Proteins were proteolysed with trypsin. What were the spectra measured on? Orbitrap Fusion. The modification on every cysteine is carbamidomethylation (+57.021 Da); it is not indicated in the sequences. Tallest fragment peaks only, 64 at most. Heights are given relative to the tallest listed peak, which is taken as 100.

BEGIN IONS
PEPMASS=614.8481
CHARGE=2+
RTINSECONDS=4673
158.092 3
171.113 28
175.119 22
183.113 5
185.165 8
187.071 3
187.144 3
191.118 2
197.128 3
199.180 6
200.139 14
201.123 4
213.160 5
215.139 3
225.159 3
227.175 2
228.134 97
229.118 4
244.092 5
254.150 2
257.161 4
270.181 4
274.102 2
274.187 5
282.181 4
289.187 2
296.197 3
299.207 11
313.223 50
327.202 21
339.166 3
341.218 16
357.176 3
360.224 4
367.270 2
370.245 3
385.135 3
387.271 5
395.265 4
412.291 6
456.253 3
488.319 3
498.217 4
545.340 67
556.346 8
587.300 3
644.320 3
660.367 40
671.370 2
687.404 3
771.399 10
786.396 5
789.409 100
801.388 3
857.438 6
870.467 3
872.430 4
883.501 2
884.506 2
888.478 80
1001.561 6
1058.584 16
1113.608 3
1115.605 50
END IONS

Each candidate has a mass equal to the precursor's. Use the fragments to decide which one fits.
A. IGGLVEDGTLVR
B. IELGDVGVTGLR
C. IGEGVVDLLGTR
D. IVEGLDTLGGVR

A, namely IGGLVEDGTLVR. Matched b and y ions: 14 for A, 3 for B, 6 for C and 4 for D.

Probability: 0.99
Ions assigned: 158.09 y1-17 | 171.11 b2 | 175.12 y1 | 185.17 int(LV-28) | 187.14 int(TL-28) | 197.13 int(TL-18) | 200.14 a3 | 201.12 int(VE-28) | 213.16 int(LV) | 215.14 int(TL) | 228.13 b3 | 229.12 int(VE) | 257.16 y2-17 | 270.18 int(GLV) | 274.10 int(DGT) | 274.19 y2 | 313.22 a4 | 327.20 int(GGLV) | 341.22 b4 | 370.25 y3-17 | 387.27 y3 | 488.32 y4 | 545.34 y5 | 660.37 y6 | 771.40 y7-18 | 789.41 y7 | 870.47 y8-18 | 888.48 y8 | 1001.56 y9 | 1058.58 y10 | 1115.61 y11
Likely also present: AKGAQMVDALADDPVAAAK, 3+, precursor 614.65. Ions: 289.19 y3 | 360.22 y4 | 456.25 b5 | 556.35 y6 | 587.30 b6 | 671.37 y7 | 786.40 y8 | 801.39 b8 | 857.44 y9 | 872.43 b9